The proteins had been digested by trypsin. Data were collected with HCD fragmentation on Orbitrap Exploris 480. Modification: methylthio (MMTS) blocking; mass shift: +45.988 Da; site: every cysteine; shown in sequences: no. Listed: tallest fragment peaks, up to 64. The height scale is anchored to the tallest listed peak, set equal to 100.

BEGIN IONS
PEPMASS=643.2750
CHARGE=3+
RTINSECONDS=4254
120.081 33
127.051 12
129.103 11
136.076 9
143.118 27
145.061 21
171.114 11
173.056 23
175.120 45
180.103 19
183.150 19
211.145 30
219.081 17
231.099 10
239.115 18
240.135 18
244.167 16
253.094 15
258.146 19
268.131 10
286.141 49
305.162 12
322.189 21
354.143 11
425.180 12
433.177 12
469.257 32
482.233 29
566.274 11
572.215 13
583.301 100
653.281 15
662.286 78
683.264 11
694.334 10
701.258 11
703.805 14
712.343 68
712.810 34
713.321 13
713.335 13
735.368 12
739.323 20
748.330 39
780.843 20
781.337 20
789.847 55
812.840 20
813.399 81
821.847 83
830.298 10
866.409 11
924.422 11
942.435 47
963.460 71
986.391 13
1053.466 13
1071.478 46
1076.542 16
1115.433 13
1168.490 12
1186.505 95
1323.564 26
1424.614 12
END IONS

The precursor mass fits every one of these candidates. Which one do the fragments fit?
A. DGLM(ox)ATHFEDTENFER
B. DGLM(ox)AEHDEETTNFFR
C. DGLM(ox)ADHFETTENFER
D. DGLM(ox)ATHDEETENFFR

Best fit: D
Matched b and y ions stand at 12 for A, 12 for B, 9 for C and 20 for D.

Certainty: secure
Ions assigned:
y1 175.120
y2 322.189
y3 469.257
y4 583.301
y5 712.343
y6 813.399
y7 942.435
y8 1071.478
y9 1186.505
y10 1323.564
y10^2 662.286
y11 1424.614
y11^2 712.810
y12^2 748.330
y13^2 821.847
b2 173.056
b3 286.141
b4 433.177
b9 986.391
b10 1115.433
y2-17 305.162
y4-17 566.274
y5-18 694.334
y7-18 924.422
y8-18 1053.466
y9-18 1168.490
y10-18^2 653.281
y11-18^2 703.805
y12-18^2 739.323
y13-64^2 789.847
y13-18^2 812.840
b3-18 268.131
a2 145.061
a3 258.146
int(GL-28) 143.118
int(GL) 171.114
int(M(ox)A) 219.081
int(ET) 231.099
int(TH) 239.115
int(HD) 253.094
int(THD) 354.143
int(ATHD) 425.180
immonium F 120.081